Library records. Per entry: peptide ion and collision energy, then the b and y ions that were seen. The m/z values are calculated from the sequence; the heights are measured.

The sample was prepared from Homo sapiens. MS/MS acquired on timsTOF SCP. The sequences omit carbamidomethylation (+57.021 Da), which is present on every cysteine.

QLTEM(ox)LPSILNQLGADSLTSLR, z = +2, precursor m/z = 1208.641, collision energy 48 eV
589.367 100 y5
619.276 71 b5
732.360 47 b6
862.463 64 y8
919.484 74 y9
1384.714 42 b12

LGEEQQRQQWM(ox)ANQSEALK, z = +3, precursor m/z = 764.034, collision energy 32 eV
429.198 29 b4
504.245 36 y9 2+
547.309 51 y5
557.257 56 b5
675.367 33 y6
715.828 66 b11 2+
725.343 71 y12 2+
751.346 100 b12 2+
789.410 28 y7
860.447 46 y8
969.475 56 b8
1060.495 52 y17 2+
1089.006 62 y18 2+
1193.562 43 y10

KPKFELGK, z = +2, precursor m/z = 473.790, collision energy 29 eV
317.218 44 y3
354.250 36 b3
446.261 68 y4
593.329 100 y5
630.361 64 b5
721.424 86 y6
743.445 47 b6
800.466 62 b7
818.477 56 y7

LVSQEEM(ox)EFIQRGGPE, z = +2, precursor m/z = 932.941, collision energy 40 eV
245.113 58 y2
428.250 42 b4
515.257 100 y5
557.293 40 b5
643.316 54 y6
756.400 32 y7
1179.546 38 y10

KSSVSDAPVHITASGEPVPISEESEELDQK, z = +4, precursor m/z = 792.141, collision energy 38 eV
632.325 43 y5
647.344 89 b13 2+
675.331 31 b7
702.330 100 y12 2+
719.370 43 b15 2+
761.368 33 y6
783.892 46 b16 2+
832.418 50 b17 2+
848.400 75 y7
871.452 55 b9
881.952 70 b18 2+
1306.601 25 y11

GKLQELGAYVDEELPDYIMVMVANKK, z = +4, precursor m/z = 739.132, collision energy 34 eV
480.761 64 b9 2+
530.295 100 b10 2+
704.870 78 y12 2+
797.452 74 b8
821.920 8 b15 2+
890.455 76 y15 2+
947.968 42 y16 2+
960.515 42 b9
997.502 75 y17 2+
1303.653 68 b12

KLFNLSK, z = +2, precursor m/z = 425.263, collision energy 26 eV
234.145 20 y2
242.186 22 b2
347.229 17 y3
389.255 27 b3
461.272 25 y4
503.298 22 b4
608.340 100 y5
616.382 21 b5
703.414 22 b6
721.424 53 y6